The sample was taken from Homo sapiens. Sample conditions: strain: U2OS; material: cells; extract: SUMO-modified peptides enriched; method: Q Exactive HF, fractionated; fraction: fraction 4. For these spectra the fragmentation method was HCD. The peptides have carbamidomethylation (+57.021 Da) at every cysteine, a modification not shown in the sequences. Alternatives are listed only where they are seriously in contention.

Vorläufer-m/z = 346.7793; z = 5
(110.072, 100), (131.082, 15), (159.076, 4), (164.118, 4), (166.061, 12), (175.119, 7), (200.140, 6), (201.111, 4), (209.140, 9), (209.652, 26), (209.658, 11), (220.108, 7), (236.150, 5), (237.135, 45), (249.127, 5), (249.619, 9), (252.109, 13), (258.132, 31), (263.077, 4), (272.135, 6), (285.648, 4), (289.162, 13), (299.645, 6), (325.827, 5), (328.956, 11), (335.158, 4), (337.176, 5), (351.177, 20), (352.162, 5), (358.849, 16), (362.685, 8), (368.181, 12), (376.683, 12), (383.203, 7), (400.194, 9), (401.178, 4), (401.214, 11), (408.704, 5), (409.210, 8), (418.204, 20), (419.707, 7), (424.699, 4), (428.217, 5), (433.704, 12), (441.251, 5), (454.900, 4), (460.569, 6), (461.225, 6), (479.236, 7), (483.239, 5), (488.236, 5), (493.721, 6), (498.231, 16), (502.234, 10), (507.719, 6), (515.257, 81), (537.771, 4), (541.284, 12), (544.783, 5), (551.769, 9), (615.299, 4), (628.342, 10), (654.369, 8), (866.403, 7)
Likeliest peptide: VHNPGHSHVHLPERN
Reliability: 99%
Competing matches: none
Modifications: none
Molecular formula: C74H112N28O21
Mass error: +2.6 ppm
From protein: Zinc transporter ZIP10 (SLC39A10, Q9ULF5)
Protein positions: 272-286
Protein's organism: Homo sapiens
Order not fixed by the main ion series: V1-H2, S7-H8, R14-N15
Marked peaks: 289.162 y2, 418.204 y3, 515.257 y4, 258.132 y4²⁺, 628.342 y5, 383.203 y6²⁺, 544.783 y9²⁺, 409.210 y10³⁺, 428.217 y11³⁺, 460.569 y12³⁺, 237.135 b2, 351.177 b3, 866.403 b8, 433.704 b8²⁺, 483.239 b9²⁺, 551.769 b10²⁺, 368.181 b10³⁺, 272.135 y2-NH3, 400.194 y3-H2O, 401.178 y3-NH3, 498.231 y4-NH3, 249.127 y4-H2O²⁺, 249.619 y4-NH3²⁺, 424.699 b8-H2O²⁺, 209.140 a2, 252.109 HN internal, 461.225 HSHV internal, 615.299 PGHSHV internal, 110.072 Imm-H